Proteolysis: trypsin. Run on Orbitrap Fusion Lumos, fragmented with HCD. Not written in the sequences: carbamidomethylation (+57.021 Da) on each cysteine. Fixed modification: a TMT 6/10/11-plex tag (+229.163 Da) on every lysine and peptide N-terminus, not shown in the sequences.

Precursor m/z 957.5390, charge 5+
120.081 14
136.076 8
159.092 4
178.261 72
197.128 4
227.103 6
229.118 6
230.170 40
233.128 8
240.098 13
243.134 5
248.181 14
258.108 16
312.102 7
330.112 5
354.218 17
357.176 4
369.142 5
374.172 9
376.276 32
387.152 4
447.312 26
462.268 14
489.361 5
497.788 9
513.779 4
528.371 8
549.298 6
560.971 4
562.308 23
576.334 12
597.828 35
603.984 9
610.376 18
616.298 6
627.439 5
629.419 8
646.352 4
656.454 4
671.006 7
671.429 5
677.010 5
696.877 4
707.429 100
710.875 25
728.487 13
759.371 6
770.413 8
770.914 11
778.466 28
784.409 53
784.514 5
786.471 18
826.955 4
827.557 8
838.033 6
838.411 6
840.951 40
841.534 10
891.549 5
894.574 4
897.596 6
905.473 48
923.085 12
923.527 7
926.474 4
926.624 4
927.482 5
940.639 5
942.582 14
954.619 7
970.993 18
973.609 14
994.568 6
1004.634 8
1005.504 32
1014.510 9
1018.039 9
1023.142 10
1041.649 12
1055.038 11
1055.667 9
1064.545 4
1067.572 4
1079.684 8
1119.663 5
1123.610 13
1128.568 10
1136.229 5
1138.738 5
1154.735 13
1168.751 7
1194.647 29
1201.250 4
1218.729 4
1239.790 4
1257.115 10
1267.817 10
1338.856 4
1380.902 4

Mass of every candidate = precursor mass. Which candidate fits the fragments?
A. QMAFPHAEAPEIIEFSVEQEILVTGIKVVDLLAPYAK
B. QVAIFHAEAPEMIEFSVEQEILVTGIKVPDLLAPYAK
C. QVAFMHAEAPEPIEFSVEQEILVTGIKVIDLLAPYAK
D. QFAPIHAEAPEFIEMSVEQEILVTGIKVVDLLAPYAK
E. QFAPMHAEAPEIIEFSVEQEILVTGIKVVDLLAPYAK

QFAPIHAEAPEFIEMSVEQEILVTGIKVVDLLAPYAK, candidate D.

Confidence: confident
Peak assignments: 376.276 is y1, 447.312 is y2, 610.376 is y3, 707.429 is y4, 354.218 is y4 2+, 778.466 is y5, 891.549 is y6, 1004.634 is y7, 1119.663 is y8, 1218.729 is y9, 838.033 is y11 2+, 894.574 is y12 2+, 923.085 is y13 2+, 973.609 is y14 2+, 1023.142 is y15 2+, 1079.684 is y16 2+, 1136.229 is y17 2+, 576.334 is b3, 786.471 is b5, 923.527 is b6, 462.268 is b6 2+, 994.568 is b7, 497.788 is b7 2+, 1123.610 is b8, 562.308 is b8 2+, 1194.647 is b9, 597.828 is b9 2+, 646.352 is b10 2+, 710.875 is b11 2+, 784.409 is b12 2+, 840.951 is b13 2+, 905.473 is b14 2+, 970.993 is b15 2+, 1014.510 is b16 2+, 1128.568 is b18 2+, 1257.115 is b20 2+, 1005.504 is b16-H2O 2+, 1055.038 is b17-H2O 2+, 227.103 is int PE, 229.118 is int VE, 240.098 is int EQ-H2O, 243.134 is int IE, 258.108 is int EQ, 357.176 is int VEQ, 369.142 is int EQE-H2O, 374.172 is int PEF, 387.152 is int EQE, 528.371 is int GIK, 616.298 is int PEFIE, 627.439 is int GIKV, 629.419 is int TGIK, 671.429 is int KVVD, 120.081 is immonium F, 136.076 is immonium Y, 230.170 is intact tag